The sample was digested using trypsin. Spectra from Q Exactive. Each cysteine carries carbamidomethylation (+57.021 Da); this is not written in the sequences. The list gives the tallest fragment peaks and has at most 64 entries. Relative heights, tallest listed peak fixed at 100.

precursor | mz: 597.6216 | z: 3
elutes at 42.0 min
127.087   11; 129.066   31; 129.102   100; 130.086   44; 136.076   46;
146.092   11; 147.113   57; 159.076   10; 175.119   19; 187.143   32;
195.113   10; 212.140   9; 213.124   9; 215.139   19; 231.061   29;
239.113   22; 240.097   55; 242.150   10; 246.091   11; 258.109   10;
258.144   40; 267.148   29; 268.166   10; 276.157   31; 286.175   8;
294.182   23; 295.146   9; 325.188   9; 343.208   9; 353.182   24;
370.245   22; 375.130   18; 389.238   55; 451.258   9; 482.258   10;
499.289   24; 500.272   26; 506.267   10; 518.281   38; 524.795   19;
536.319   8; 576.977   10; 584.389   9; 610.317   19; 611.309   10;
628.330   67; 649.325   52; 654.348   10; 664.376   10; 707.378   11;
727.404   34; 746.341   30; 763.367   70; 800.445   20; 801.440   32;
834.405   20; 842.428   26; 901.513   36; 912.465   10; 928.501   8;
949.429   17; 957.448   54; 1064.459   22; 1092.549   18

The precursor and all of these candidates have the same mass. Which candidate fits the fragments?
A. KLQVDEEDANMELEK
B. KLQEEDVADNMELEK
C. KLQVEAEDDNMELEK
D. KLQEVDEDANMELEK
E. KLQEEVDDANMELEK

KLQEEVDDANMELEK, option E.

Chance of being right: 99%
Ion assignments:
y(1)-H2O: 129.102
y(1)-NH3: 130.086
y(1): 147.113
internal DD: 231.061
internal QE-H2O: 240.097
internal LQ: 242.150
internal NM: 246.091
internal QE: 258.109
y(2)-H2O: 258.144
y(2): 276.157
b(3): 370.245
y(3): 389.238
b(4)-NH3: 482.258
b(4): 499.289
y(4)-H2O: 500.272
y(4): 518.281
b(5)-H2O: 610.317
b(5)-NH3: 611.309
b(5): 628.330
y(5): 649.325
b(6): 727.404
y(6)-NH3: 746.341
y(6): 763.367
y(7): 834.405
b(7): 842.428
y(8): 949.429
b(8): 957.448
y(9): 1064.459